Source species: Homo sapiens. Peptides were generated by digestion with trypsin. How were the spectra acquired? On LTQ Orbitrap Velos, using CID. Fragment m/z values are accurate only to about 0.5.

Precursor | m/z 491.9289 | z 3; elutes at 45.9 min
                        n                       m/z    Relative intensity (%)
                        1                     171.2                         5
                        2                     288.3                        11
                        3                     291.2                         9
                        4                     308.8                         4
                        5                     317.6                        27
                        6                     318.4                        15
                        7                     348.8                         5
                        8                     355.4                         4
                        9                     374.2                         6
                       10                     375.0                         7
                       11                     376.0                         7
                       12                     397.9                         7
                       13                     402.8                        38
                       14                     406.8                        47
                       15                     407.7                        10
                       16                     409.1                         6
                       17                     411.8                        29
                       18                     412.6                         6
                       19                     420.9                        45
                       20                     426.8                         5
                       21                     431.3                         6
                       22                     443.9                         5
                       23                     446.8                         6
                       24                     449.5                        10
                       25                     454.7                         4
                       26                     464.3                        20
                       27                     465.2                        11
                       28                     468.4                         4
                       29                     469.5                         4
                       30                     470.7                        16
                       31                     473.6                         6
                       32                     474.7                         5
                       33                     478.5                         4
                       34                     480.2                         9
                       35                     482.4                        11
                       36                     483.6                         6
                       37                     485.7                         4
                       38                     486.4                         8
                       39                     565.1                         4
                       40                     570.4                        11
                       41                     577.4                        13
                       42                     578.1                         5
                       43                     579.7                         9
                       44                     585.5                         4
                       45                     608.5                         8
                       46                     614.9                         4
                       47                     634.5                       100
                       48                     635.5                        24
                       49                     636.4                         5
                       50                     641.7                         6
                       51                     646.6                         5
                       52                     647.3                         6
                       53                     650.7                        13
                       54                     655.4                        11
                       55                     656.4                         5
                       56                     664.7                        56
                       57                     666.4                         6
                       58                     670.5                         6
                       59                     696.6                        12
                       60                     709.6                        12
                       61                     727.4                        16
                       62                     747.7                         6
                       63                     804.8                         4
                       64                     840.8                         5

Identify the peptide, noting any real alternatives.
- STHGSLSGLGLM(+15.99)GIK [secure, 99%]

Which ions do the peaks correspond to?
634.5 is y6, 664.7 is b14^2, 420.9 is b9^2, 402.8 is y8^2, 411.8 is b9-H2O^2, 635.5 is y6 iso1, 464.3 is y4, 727.4 is b8, 577.4 is y5, 655.4 is b14-H2O^2, 570.4 is b12-H2O^2, 449.5 is b10^2, 579.7 is b12^2, 670.5 is b7, 171.2 is b2-H2O

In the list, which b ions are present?
b7, b8, b9, b10, b12 and b14.

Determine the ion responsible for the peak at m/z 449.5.
The peak at m/z 449.5 comes from b10^2, that is, the first 10 residues (STHGSLSGLG), charge 2+.

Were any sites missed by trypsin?
It has none.